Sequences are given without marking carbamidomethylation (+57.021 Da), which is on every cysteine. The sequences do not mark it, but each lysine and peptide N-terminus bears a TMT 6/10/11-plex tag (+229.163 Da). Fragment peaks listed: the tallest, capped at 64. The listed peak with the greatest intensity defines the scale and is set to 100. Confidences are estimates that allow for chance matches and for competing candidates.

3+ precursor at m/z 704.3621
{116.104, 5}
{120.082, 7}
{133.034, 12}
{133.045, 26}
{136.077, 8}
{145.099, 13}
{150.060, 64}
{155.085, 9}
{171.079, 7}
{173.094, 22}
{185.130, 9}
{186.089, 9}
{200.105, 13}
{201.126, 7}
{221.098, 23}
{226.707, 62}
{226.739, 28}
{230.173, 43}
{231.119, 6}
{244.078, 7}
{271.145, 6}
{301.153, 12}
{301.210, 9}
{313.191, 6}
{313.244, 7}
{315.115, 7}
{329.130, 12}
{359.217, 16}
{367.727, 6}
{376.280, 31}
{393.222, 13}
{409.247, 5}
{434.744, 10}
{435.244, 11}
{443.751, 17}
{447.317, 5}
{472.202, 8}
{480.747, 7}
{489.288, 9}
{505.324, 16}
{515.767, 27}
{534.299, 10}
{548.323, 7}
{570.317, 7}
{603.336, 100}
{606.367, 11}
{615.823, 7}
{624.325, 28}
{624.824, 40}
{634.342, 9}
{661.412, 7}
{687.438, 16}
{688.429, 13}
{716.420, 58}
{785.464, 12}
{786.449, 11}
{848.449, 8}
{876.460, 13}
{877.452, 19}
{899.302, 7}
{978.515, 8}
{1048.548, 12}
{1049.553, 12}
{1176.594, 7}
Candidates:
1. ATSNICTAQALLANMTAM (99%)
Mods: only the fixed ones
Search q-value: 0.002
Observed mass: 2110.064 Da
Peptide ends: one end was not made by the enzyme
Order taken from the database: T2-S3, T7-A8, A10-T16
Fragment ions: 150.06 y1 | 221.10 y2 | 301.21 b1 | 489.29 b3 | 603.34 b4 | 716.42 b5 | 876.46 b6 | 1048.55 b8 | 1176.59 b9 | 688.43 a5 | 848.45 a6 | 271.15 int. AQA | 301.15 int. TAQ | 313.19 int. QAL | 133.05 imm C(cam) | 230.17 cleaved tag | 1049.55 b8 M+1

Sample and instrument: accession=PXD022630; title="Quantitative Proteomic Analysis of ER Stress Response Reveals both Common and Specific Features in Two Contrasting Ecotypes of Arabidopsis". This one is from Arabidopsis thaliana. Whole 9-day-old seedlings treated 12 h with 5 µg/mL tunicamycin or untreated; urea lysis, TCA precipitation, trypsin digestion, TMT labelling, high-pH reverse-phase fractionation, nanoLC-MS/MS on Q Exactive Plus. Sample conditions: material: whole seedlings. Protein digestion was performed with trypsin. Precursor fragmentation: HCD.